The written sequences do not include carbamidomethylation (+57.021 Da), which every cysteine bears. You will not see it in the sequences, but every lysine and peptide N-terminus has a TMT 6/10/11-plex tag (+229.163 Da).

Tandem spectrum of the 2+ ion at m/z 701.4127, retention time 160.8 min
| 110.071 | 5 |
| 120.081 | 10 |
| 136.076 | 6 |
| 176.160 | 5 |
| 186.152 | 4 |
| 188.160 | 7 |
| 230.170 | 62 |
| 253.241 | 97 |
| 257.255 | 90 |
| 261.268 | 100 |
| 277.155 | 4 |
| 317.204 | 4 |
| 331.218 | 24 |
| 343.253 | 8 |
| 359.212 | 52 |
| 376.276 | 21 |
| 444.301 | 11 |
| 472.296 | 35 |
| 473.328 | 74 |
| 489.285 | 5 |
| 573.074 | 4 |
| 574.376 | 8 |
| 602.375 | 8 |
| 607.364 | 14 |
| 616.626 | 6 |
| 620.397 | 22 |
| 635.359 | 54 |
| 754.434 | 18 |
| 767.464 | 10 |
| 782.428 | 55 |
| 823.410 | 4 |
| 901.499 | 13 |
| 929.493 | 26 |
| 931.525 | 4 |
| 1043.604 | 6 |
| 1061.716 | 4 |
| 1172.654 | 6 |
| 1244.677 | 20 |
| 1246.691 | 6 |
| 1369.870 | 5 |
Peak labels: 120.08: imm. F | 136.08: imm. Y | 230.17: cleaved tag | 277.16: internal LY | 331.22: a1 | 359.21: b1 | 376.28: y1 | 444.30: a2 | 472.30: b2 | 473.33: y2 | 607.36: a3 | 620.40: y3 | 635.36: b3 | 754.43: a4 | 767.46: y4 | 782.43: b4 | 901.50: a5 | 929.49: b5 | 1043.60: y6
Match: ELYFFPK
Confidence in the match: 99%
Chemical formula: C65[13C]8H106N10[15N]2O15 | Explained intensity: 56% | Bond coverage: 6 of 6 | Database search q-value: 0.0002 | Source protein: Caspase 7 (MGAL_10B020689, A0A8B6CB06) | Organism: Mytilus galloprovincialis | Precursor neutral mass: 1400.811 Da | Residues whose order the peaks leave open: none

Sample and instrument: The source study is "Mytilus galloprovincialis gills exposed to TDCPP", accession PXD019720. Sample origin: Mytilus galloprovincialis. Sample details: run type: fraction series; material: gills; mixed conditions: control, solvent control (acetone) and TDCPP 10 µg/L at 7 and 28 days; extract: high pH reversed-phase peptide fraction; fraction: fraction 7. Proteins were digested with trypsin. Instrument of acquisition: LTQ Orbitrap Elite.